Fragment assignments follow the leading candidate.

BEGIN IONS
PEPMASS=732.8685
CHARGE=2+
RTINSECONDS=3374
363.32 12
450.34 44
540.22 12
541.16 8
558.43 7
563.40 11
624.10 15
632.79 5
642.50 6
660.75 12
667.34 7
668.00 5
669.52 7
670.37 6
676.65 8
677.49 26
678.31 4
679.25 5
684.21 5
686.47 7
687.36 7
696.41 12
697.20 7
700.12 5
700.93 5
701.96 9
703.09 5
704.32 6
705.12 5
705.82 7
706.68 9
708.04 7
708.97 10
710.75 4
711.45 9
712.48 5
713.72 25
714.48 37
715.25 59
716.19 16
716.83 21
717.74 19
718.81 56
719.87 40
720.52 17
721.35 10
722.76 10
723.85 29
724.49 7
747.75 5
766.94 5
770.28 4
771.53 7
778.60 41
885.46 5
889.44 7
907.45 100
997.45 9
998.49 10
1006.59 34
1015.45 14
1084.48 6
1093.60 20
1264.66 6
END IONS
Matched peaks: y3 at 363.32, y4 at 450.34, b6-H2O at 540.22, b6 at 558.43, y5 at 563.40, y12-H2O++ at 624.10, b7-H2O at 669.52, y6 at 677.49, y6 isotope at 678.31, b7 at 687.36, precursor-H2O++ at 723.85, b8-NH3 at 771.53, y7 at 778.60, b9-NH3 at 885.46, y8-H2O at 889.44, y8 at 907.45, b10-NH3 at 998.49, y9 at 1006.59, b10 at 1015.45, y10 at 1093.60, y12 at 1264.66
Best match: ISGNSVETNISSTR (confident)
Formula: C58H101N19O25
Calculated mass: 1463.7216 Da
Mass error: +0.6 ppm
Matched intensity: 44%
Bond coverage: 9 of 13
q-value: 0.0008
Observed mass: 1463.722 Da
Order not shown by the fragments: I1-S2, G3-N4, S12-R14

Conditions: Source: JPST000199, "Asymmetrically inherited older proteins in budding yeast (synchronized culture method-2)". The sample was obtained from Saccharomyces cerevisiae. The study seeks yeast proteins whose older copies are preferentially retained by mother cells at division, which may contribute to replicative aging. Virgin G1 cells were grown through one synchronized cycle while newly synthesized proteins were labelled with stable-isotope amino acids; mother and daughter cells were then separated and their proteomes analysed in three datasets, each fractionated. Sample details: run type: fraction series; material: daughter cells; time: one synchronized cell cycle from virgin G1 cells; fraction: 11. Proteolysis was carried out with trypsin. The instrument in this experiment was LTQ Orbitrap. The fragment scans are low resolution (about ±0.5 m/z).